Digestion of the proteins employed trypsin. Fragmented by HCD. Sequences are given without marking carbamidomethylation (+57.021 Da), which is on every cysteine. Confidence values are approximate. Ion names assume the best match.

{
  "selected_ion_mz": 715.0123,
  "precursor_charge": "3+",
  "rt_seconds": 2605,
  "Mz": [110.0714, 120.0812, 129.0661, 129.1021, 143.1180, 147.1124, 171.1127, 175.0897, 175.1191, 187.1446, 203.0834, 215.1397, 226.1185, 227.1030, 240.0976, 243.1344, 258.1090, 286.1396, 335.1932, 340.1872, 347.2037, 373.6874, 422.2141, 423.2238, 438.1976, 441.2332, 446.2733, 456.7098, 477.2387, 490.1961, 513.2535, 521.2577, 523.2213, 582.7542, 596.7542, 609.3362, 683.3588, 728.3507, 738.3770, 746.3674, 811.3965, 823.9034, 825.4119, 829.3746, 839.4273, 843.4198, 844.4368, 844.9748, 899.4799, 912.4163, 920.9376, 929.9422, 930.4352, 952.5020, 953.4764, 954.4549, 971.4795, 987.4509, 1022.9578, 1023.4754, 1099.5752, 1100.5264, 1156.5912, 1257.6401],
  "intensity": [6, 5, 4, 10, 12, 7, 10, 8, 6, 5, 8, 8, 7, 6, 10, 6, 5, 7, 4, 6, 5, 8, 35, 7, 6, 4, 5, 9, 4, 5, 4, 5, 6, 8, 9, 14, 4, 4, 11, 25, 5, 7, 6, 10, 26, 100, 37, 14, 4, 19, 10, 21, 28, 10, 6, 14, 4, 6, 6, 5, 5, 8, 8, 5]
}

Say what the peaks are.
internal-AG 129.07, y1-H2O+ 129.10, y1+ 147.11, a2+ 175.09, internal-LT-CO 187.14, b2+ 203.08, internal-LT 215.14, internal-QP 226.12, internal-PE 227.10, internal-EQ-H2O 240.10, internal-EL 243.13, internal-EQ 258.11, y3+ 335.19, internal-PEL 340.19, y7++ 373.69, y8++ 422.21, internal-PPQD 438.20, internal-TPEL 441.23, y9-H2O++ 477.24, b5+ 490.20, y5+ 521.26, internal-PELTLE 683.36, y7-H2O+ 728.35, y7+ 746.37, y8-H2O+ 825.41, b8+ 829.37, y8+ 843.42, b9-H2O+ 912.42, y9-H2O+ 953.48, y9-NH3+ 954.45, y9+ 971.48, y10+ 1100.53

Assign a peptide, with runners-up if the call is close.
MAGETPELTLEQPPQDASTK 0.99
Apparently also in the isolation window: VADPDHDHTGFLTEYVATR/3 at m/z 715.34, with b2+ 171.11, y1+ 175.12, b3+ 286.14, y3+ 347.20, y4+ 446.27, y5+ 609.34, y6+ 738.38, y7+ 839.43, y9+ 1099.58, y11+ 1257.64